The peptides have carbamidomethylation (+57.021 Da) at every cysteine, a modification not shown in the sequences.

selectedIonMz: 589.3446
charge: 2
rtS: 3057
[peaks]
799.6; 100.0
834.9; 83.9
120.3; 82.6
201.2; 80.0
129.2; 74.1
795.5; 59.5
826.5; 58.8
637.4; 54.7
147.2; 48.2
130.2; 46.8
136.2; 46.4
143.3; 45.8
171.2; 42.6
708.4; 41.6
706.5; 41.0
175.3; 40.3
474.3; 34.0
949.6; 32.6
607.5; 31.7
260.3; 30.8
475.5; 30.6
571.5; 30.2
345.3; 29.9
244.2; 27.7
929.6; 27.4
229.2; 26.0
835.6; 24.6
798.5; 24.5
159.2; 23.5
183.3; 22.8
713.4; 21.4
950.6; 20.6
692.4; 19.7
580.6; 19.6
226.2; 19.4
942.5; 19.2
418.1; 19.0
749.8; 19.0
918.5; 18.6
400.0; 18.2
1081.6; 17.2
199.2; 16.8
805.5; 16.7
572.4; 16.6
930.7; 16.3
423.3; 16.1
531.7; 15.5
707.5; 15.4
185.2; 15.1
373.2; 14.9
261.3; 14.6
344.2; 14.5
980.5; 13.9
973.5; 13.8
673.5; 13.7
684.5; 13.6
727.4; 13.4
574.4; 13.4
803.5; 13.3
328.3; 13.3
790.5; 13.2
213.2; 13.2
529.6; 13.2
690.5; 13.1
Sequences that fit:
1. DLDKVSFLLK: very high
Elemental formula: C55H92N12O16
Theoretical neutral mass: 1176.6754 Da
Intensity explained: 33%
Backbone bonds with an ion: 7 of 9
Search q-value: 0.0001
Order not fixed by the main ion series: D1-L2, S6-F7
Marked peaks: 147.2 = y1, 260.3 = y2, 373.2 = y3, 607.5 = y5, 706.5 = y6, 418.1 = y7++, 949.6 = y8, 229.2 = b2, 344.2 = b3, 571.5 = b5, 805.5 = b7, 918.5 = b8, 129.2 = y1-H2O, 201.2 = a2, 580.6 = prec-H2O++, 120.3 = F immonium, 707.5 = y6 iso1, 950.6 = y8 iso1

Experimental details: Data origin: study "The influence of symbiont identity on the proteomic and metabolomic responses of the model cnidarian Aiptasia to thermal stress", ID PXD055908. The sample is from Exaiptasia diaphana. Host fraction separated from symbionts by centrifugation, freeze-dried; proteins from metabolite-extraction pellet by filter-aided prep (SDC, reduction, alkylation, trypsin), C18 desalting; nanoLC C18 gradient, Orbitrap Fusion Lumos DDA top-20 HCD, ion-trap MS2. Recorded for this sample: material: host tissue fraction (symbionts removed). Cleaved with trypsin. Recorded with HCD fragmentation (instrument: Orbitrap Fusion Lumos). Low-resolution MS/MS; allow 0.5 m/z on fragment masses.